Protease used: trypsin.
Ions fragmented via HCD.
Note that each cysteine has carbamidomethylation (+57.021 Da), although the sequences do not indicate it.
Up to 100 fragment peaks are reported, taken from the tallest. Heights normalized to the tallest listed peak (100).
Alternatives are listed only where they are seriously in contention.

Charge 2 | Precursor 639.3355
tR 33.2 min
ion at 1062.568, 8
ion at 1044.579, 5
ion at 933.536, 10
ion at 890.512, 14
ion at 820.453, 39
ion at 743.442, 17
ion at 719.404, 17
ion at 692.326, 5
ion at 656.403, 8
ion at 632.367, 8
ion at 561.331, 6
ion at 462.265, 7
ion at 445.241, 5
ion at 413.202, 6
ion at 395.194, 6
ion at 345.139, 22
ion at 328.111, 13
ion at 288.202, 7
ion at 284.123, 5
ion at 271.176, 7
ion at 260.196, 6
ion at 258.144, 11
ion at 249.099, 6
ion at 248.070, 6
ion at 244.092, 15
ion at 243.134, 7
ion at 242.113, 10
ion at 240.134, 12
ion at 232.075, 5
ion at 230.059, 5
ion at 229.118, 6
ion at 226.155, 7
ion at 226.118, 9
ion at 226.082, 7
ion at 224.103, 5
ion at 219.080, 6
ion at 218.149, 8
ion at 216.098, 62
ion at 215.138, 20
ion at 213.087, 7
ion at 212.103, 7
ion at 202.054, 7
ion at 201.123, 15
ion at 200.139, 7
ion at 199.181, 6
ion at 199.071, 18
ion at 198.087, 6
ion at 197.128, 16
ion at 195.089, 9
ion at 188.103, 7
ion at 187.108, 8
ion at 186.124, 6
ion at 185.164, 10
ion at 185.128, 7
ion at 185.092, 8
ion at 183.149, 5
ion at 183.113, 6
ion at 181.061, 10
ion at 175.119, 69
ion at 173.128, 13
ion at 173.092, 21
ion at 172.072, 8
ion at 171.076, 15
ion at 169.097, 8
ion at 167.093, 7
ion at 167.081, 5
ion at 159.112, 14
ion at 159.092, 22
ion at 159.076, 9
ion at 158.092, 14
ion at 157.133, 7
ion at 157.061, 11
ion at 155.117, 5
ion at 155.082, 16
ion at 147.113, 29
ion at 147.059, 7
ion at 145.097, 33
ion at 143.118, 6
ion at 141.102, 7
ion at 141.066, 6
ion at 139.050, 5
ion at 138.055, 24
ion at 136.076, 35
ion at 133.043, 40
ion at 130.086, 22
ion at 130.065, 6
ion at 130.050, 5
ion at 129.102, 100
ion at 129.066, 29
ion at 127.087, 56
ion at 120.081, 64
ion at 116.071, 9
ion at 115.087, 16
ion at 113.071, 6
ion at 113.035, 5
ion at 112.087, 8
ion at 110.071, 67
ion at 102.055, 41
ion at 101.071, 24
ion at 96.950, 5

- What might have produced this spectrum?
  TNEITSAVSSIR (0.99)

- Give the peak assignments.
  y1 175.12 | y2 288.20 | y4 462.27 | y5 561.33 | y6 632.37 | y7 719.40 | y8 820.45 | y9 933.54 | y10 1062.57 | b2 216.10 | b3 345.14 | y1-NH3 158.09 | y2-NH3 271.18 | y4-NH3 445.24 | y10-H2O 1044.58 | b2-H2O 198.09 | b2-NH3 199.07 | b3-NH3 328.11 | a2 188.10 | internal-SAV-H2O 240.13 | internal-SAV 258.14 | imm(E) 102.06 | imm(R-NH3) 112.09